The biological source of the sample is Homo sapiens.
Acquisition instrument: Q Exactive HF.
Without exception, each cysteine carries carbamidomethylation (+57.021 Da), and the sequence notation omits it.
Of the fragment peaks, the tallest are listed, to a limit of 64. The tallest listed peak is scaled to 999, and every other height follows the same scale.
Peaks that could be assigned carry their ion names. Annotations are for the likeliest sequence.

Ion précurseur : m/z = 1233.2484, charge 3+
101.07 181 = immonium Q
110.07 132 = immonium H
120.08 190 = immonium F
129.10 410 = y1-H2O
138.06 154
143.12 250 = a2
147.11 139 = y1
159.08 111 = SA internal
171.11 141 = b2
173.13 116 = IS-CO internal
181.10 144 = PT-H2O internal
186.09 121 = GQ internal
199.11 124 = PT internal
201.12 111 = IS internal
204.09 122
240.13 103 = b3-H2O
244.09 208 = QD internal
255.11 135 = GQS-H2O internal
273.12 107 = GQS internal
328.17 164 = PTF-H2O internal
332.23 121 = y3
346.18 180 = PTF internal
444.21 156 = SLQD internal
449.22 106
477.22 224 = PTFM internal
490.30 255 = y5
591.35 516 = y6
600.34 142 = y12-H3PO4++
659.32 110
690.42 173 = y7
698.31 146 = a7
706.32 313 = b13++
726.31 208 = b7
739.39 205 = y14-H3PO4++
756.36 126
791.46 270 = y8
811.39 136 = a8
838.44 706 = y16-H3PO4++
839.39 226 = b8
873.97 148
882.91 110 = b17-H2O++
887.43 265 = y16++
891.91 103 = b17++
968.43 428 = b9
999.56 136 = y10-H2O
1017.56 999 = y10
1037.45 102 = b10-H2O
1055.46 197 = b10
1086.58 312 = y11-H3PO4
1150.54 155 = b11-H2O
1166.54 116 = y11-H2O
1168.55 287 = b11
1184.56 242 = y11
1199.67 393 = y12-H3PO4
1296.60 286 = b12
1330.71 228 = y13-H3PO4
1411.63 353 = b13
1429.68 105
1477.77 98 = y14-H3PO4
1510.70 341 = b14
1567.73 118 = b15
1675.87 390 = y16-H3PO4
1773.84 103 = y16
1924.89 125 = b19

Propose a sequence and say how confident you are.
1) GISEDSHLESLQDVGQSAAPTFMIS[Phospho]PETVTGTGKK 0.99

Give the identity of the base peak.
The peak at m/z 1017.56 is the ion y10, which here means the last 10 residues (PETVTGTGKK), charge 1+.